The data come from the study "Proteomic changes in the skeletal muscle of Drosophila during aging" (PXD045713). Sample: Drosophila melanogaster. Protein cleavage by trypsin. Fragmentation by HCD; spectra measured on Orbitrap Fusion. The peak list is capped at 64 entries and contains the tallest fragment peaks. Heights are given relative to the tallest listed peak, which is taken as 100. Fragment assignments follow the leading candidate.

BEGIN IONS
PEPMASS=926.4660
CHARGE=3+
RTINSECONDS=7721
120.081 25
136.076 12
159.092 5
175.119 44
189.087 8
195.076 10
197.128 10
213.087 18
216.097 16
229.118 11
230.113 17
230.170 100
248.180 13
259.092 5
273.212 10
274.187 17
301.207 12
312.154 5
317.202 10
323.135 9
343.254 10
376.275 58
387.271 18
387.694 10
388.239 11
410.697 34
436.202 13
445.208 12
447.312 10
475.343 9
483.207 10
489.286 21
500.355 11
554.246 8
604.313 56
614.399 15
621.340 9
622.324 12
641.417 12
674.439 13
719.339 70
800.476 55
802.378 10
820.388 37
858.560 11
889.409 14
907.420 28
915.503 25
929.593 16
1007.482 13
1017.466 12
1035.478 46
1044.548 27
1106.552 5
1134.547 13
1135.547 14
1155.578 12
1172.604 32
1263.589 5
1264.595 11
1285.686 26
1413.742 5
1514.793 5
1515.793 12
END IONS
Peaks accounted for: y1 +R (175.119), y2 +V (274.187), y3 +L (387.271), y4 +L (500.355), y5 +N (614.399), y6 +W (800.476), y7 +D (915.503), y8 +E (1044.548), y9 +Q (1172.604), y10 +L (1285.686), y11 +Q (1413.742), y12 +T (1514.793), b1 +(tmt)-S (317.202), b2 +A (388.239), b3 +T (489.286), b4 +D (604.313), b5 +D (719.339), b6 +T (820.388), b7 +S (907.420), b8 +Q (1035.478), b9 +V (1134.547), b10 +E (1263.589), y9-NH3 (1155.578), b6-H2O (802.378), b7-H2O (889.409), b8-H2O (1017.466), a8 (1007.482), a9 (1106.552), internal TS (189.087), internal SQ (216.097), internal VE (229.118), internal TQ (230.113), imm. W (159.092), tag ion (230.170), b9 isotope (1135.547)
Sequences that fit:
* (tmt)-SATDDTSQVETQLQEDWNLLVR - 99%
Mods: a TMT 6/10/11-plex tag on the N-terminus
Cleavages seen: 21 of 21
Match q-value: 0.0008
Precursor neutral mass: 2776.376 Da